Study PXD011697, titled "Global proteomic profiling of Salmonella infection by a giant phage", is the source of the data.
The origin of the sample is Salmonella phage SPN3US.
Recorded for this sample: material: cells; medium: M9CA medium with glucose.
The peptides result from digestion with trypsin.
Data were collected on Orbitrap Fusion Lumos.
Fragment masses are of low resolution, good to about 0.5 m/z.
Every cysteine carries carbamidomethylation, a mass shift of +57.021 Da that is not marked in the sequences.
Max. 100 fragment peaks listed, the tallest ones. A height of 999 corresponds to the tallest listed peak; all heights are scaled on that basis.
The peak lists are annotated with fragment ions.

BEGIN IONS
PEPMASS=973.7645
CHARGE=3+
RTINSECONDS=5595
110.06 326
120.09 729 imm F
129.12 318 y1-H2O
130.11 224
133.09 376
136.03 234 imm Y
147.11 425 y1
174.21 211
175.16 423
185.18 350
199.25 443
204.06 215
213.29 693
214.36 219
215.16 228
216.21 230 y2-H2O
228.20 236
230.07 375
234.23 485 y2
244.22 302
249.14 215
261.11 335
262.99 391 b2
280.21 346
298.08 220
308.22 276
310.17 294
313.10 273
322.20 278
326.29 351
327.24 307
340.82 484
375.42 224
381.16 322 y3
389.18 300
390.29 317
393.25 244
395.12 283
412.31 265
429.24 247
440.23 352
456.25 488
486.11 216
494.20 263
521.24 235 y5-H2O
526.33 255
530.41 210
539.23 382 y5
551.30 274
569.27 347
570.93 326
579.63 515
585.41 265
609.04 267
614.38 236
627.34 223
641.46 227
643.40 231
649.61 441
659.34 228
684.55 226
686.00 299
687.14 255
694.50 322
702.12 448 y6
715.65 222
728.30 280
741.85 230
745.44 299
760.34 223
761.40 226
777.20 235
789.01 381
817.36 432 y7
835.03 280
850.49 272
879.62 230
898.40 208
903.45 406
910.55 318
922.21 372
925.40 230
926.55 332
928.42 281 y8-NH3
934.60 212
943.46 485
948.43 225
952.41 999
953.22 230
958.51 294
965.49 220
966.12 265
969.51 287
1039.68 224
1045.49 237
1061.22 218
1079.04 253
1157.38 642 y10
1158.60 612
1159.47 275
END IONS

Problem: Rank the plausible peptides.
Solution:
#1 M[Oxidation]DNSPWRPDICFLNPDQDYSAFSK (prob. 99%)

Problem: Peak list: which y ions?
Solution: y1, y2, y3, y5, y6, y7 and y10.

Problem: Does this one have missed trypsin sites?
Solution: No missed sites.

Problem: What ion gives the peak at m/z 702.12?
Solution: m/z 702.12 is assigned as y6, that is, the last 6 residues (YSAFSK), charge 1+.

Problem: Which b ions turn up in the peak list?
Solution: b2.